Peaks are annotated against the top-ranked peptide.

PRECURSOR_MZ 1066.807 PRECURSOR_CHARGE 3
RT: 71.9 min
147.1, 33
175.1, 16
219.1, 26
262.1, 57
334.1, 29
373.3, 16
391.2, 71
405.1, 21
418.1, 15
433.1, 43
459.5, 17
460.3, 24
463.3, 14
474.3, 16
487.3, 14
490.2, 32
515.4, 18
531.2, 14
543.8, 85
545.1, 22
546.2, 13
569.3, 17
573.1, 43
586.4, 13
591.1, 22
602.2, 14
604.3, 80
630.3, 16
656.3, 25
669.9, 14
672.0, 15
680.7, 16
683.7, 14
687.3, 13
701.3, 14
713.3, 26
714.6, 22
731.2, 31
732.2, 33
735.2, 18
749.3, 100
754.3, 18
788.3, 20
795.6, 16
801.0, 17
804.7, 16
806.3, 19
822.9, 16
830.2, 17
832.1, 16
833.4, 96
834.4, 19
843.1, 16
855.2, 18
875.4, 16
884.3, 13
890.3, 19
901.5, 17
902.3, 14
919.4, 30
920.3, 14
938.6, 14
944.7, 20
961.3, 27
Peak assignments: y1+ = 175.1; b2+ = 219.1; y2+ = 262.1; b3+ = 334.1; y3+ = 391.2; a4+ = 405.1; b4+ = 433.1; y4+ or b5+ = 490.2; y5+ = 604.3; y6+ = 732.2; b8+ = 749.3; b9-H2O+ = 788.3; b9+ = 806.3; y7+ = 833.4; y7+ M+1 = 834.4; y17++ = 875.4; b10+ = 919.4; b10+ M+1 = 920.3; y8+ = 961.3
Proposed sequence: M[Oxidation]ADVGTSAGISEADGAAAQTSADGSQTQNVESR - very strong
Monoisotopic mass: 3197.4015 Da
Backbone bonds with an ion: 14 of 32
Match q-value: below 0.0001
Protein match: Melanoma-associated antigen D1 (Maged1, Q9QYH6)
Residues: 204-236
Species: Mus musculus
Observed mass: 3197.399 Da
Order taken from the database: M1-A2, G5-A8, S11-A16, A17-S25, N29-V30

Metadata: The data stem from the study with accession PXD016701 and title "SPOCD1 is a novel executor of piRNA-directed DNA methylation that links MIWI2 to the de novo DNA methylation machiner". The origin of the sample is Mus musculus. Sample conditions: material: foetal testis; time: embryonic day 16.5; genotype: Spocd1 HA-tagged (Spocd1HA/+); treatment: benzonase; extract: anti-HA immunoprecipitation. For digestion, trypsin was used. Acquisition: HCD on Orbitrap Fusion Lumos. Fragment m/z values are accurate only to about 0.5.